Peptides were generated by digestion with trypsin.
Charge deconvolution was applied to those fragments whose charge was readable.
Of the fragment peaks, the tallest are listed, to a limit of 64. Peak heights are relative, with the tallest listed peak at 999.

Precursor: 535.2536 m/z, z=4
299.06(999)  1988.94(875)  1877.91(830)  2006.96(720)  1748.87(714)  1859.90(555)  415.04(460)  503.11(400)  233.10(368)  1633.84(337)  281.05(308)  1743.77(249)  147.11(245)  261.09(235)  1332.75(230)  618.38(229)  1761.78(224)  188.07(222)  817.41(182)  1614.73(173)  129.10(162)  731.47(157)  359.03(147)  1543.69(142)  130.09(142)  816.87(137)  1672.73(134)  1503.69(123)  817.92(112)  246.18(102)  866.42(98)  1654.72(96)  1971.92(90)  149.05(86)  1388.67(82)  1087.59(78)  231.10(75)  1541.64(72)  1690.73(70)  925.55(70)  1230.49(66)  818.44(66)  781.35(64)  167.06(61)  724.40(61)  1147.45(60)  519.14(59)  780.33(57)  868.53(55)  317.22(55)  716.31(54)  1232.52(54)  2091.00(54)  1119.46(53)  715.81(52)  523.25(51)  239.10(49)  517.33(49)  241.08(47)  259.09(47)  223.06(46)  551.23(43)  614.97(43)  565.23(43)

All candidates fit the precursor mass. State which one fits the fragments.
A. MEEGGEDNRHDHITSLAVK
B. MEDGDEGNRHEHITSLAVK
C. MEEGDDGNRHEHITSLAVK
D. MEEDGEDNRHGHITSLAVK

The answer is MEEDGEDNRHGHITSLAVK, option D. Matched fragment ions of the b and y series: 12 for A, 10 for B, 11 for C and 15 for D.

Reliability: high
Assigned peaks:
129.10  y1-18
130.09  y1-17
147.11  y1
231.10  int. EE-28
233.10  a2
241.08  int. EE-18
246.18  y2
259.09  int. EE
261.09  b2
317.22  y3
517.33  y5
618.38  y6
724.40  y13^2
731.47  y7
866.42  y16-17^2
868.53  y8
925.55  y9
1332.75  y12
1633.84  y15
1748.87  y16
1859.90  y17-18
1877.91  y17
1988.94  y18-18
2006.96  y18